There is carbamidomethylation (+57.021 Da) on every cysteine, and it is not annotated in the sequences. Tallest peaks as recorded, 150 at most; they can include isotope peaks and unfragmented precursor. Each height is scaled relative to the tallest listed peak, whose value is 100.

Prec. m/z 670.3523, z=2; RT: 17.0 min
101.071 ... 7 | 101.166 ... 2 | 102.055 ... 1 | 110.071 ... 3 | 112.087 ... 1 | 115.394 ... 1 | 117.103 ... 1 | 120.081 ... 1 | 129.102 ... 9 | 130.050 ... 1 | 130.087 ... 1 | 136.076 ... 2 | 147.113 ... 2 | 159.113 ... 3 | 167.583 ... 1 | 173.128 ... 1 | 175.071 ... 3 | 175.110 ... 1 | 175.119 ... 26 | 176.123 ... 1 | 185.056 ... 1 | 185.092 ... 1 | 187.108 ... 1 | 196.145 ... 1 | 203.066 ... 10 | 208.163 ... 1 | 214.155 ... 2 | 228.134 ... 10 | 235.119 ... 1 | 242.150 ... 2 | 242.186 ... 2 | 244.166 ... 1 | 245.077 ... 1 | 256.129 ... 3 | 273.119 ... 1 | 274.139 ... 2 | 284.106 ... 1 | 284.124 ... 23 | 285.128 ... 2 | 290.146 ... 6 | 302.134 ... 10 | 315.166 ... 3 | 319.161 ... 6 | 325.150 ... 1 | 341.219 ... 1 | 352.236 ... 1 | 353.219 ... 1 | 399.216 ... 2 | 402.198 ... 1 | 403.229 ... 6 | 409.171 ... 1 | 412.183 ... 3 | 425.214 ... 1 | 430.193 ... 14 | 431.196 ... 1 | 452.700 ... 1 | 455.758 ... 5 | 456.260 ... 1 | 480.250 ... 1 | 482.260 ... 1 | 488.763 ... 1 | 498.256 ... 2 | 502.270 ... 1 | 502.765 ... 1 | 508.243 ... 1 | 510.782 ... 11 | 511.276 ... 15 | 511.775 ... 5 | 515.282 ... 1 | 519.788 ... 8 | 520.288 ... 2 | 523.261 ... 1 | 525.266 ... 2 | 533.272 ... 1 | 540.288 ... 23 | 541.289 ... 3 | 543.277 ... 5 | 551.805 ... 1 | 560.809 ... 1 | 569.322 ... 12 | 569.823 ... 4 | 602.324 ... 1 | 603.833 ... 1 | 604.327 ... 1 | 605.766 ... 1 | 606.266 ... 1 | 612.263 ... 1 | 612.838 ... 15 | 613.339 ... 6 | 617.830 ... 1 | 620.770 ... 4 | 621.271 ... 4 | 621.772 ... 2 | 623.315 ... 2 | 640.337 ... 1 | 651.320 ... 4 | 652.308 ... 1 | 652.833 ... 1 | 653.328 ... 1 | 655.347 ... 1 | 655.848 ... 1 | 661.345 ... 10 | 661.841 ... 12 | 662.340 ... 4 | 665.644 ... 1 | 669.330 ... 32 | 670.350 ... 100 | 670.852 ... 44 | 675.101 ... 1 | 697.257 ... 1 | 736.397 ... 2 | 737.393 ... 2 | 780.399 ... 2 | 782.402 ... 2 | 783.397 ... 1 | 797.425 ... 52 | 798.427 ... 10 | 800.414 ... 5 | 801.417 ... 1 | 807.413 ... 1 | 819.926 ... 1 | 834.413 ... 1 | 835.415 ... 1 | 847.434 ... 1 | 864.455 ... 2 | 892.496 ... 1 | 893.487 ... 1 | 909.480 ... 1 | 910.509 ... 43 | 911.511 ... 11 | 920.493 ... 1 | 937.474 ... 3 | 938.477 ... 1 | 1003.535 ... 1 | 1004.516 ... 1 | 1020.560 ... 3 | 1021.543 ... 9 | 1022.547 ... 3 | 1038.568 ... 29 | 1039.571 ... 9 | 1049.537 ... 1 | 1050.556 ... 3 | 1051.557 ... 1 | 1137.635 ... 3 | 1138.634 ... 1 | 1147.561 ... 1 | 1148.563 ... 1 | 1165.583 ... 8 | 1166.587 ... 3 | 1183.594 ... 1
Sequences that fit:
1) DSVQLKEHLDR (secure, 99%)
Modifications: none
Chemical formula: C56H94N18O20
Monoisotopic mass: 1338.6892 Da
Intensity explained: 84%
Cleavages seen: 9 of 10
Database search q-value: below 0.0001
Protein: Protein Niban 1 (NIBAN1, Q9BZQ8)
Position in protein: 385-395
Taxon: Homo sapiens
Precursor neutral mass: 1338.690 Da
Residues the ladder does not order: K6-E7
Matched peaks: 670.350 [prec++], 797.425 [y6], 670.852 [prec++ isotope], 910.509 [y7], 1038.568 [y8], 175.119 [y1], 540.288 [y4], 284.124 [b3-H2O], 511.276 [y8-NH3++], 612.838 [y10++], 430.193 [b4], 661.841 [prec-NH3++], 569.322 [y9++], 510.782 [y8-H2O++], 911.511 [y7 isotope], 302.134 [b3], 798.427 [y6 isotope], 228.134 [int VQ], 203.066 [b2], 661.345 [prec-H2O++], 1039.571 [y8 isotope], 1021.543 [y8-NH3], 1165.583 [b10], 519.788 [y8++], 101.071 [imm(Q)], 613.339 [y10++ isotope], 403.229 [y3], 290.146 [y2], 455.758 [y7++], 543.277 [b5], 800.414 [b7], 511.775 [y8-NH3++ isotope], 662.340 [prec-NH3++ isotope], 651.320 [y5-H2O], 569.823 [y9++ isotope], 175.071 [a2], 110.071 [imm(H)], 1166.587 [b10 isotope], 1022.547 [y8-NH3 isotope], 1050.556 [b9], 315.166 [int SVQ], 541.289 [y4 isotope], 159.113 [int SV-CO], 1020.560 [y8-H2O], 1137.635 [y9], 412.183 [b4-H2O], 937.474 [b8], 782.402 [b7-H2O], 242.150 [int QL], 525.266 [b5-H2O], 242.186 [int LK], 399.216 [y6++], 214.155 [int QL-CO], 274.139 [a3], 780.399 [y6-NH3], 520.288 [y8++ isotope], 285.128 [b3-H2O isotope], 604.327 [y10-NH3++], 187.108 [int SV], 893.487 [y7-NH3], 456.260 [y7++ isotope], 515.282 [a5], 909.480 [a8], 652.308 [y5-NH3], 431.196 [b4 isotope], 185.056 [b2-H2O], 523.261 [y4-NH3], 892.496 [y7-H2O], 603.833 [y10-H2O++], 1051.557 [b9 isotope], 102.055 [imm(E)], 801.417 [b7 isotope], 402.198 [a4], 560.809 [y9-NH3++], 112.087 [imm(R-NH3)], 273.119 [y2-NH3], 341.219 [int VQL], 1138.634 [y9 isotope], 938.477 [b8 isotope], 176.123 [y1 isotope]

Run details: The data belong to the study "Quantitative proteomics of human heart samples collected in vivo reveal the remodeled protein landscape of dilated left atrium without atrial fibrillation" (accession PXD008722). The biological source of the sample is Homo sapiens. Recorded for this sample: material: right atrium biopsy; clinical group: mitral valve regurgitation; fraction: 6. Proteolysis: trypsin. Fragmentation by HCD; spectra measured on Q Exactive.